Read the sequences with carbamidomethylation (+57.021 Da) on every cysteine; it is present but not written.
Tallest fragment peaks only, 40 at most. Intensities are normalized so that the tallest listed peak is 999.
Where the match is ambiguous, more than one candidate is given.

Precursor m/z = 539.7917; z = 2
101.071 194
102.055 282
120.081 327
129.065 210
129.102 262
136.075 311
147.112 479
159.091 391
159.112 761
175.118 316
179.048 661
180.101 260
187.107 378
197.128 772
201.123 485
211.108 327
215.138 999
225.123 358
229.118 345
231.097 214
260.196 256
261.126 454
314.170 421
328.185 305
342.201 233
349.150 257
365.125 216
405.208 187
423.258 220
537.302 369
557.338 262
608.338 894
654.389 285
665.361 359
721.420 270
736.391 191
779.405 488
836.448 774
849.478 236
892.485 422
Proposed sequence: ELDLANYLK (near certain)
Modified residues: none; Elemental formula: C49H79N11O16; Bonds covered: 7 of 8; Source protein: Nucleotide pyrophosphatase/phosphodiesterase-like (LOC116297280, A0A6P8I8D9); Position in protein: 59-67; Neutral mass: 1077.569 Da
Fragment matches:
102.055 → a1
129.102 → y1-H2O
136.075 → imm Y
147.112 → y1
215.138 → a2
225.123 → b2-H2O
260.196 → y2
342.201 → int(LDL)
349.150 → int(ANY)
423.258 → y3
537.302 → y4
608.338 → y5
721.420 → y6
836.448 → y7

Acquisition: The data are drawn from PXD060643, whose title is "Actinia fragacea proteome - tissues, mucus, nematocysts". The sample was taken from Actinia fragacea. Conditions of this sample: material: nematocysts; extract: SDT buffer protein extract, trypsin digest. Digest: trypsin. The mass spectrometer used for acquisition was Q Exactive HF.